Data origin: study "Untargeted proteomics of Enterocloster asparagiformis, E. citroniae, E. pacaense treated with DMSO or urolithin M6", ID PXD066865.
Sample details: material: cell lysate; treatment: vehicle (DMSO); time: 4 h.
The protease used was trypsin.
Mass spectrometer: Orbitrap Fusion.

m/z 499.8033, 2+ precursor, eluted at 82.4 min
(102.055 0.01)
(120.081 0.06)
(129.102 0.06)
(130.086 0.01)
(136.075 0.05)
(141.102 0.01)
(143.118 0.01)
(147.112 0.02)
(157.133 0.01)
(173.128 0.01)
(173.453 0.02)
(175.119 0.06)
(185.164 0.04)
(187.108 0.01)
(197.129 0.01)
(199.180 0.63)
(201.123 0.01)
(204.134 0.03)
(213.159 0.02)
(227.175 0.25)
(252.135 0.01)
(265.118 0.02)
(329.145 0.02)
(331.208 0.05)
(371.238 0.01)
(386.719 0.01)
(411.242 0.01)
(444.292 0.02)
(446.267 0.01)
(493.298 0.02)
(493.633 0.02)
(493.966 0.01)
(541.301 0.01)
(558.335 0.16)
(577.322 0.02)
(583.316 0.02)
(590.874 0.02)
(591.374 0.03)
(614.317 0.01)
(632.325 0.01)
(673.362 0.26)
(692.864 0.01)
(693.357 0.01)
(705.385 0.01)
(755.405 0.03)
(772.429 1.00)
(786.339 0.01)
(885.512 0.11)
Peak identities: 175.119 is y1, 185.164 is IV-CO internal, 199.180 is a2, 213.159 is IV internal, 227.175 is b2, 329.145 is VDN internal, 331.208 is y3, 386.719 is y7(2+), 444.292 is y4, 558.335 is y5, 673.362 is y6, 755.405 is y7-NH3, 772.429 is y7, 885.512 is y8
Possible peptides:
* IIVDNLGVR (prob. 0.99)
Modified residues: none; Molecular formula: C44H79N13O13; Theoretical neutral mass: 997.5920 Da; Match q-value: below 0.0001; Observed mass: 997.592 Da